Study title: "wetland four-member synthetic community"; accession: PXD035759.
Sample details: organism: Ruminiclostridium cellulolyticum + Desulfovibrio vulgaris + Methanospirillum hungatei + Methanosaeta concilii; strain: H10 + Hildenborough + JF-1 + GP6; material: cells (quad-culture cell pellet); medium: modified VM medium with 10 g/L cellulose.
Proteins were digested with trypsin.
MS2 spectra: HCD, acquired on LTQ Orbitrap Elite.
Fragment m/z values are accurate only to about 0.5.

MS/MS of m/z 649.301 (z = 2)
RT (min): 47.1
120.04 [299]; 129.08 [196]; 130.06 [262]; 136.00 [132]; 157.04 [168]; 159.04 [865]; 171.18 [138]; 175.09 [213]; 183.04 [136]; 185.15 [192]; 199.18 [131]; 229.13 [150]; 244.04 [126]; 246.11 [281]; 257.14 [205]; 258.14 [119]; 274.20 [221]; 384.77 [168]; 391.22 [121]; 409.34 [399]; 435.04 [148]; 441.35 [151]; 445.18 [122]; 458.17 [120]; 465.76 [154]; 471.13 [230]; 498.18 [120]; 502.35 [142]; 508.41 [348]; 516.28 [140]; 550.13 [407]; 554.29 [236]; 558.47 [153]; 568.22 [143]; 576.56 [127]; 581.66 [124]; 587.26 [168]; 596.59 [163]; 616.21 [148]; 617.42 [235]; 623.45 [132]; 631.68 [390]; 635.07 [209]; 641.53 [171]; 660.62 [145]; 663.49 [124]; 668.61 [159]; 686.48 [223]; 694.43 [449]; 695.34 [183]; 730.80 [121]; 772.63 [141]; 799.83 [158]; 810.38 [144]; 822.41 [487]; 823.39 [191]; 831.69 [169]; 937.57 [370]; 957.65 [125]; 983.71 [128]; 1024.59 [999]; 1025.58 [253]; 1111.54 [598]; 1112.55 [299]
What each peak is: 175.09 = y1+ | 409.34 = y3+ | 508.41 = y4+ | 694.43 = y5+ | 822.41 = y7+ | 937.57 = y8+ | 1024.59 = y9+ | 1111.54 = y10+ | 274.20 = b2+ | 391.22 = y3-H2O+ | 458.17 = b4-H2O+ | 246.11 = a2+ or y2+ | 136.00 = Y immonium | 695.34 = y5+ iso1 | 823.39 = y7+ iso1 | 1025.58 = y9+ iso1 | 1112.55 = y10+ iso1
Match: WSSDGAWVYAR
Match confidence: high, 99%
Competing matches: none
Chemical formula: C60H80N16O17
Monoisotopic mass: 1296.5887 Da
Explained intensity: 39%
Cleavages seen: 8 of 10
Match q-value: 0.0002
Precursor neutral mass: 1296.587 Da
Order not shown by the fragments: G5-A6, Y9-A10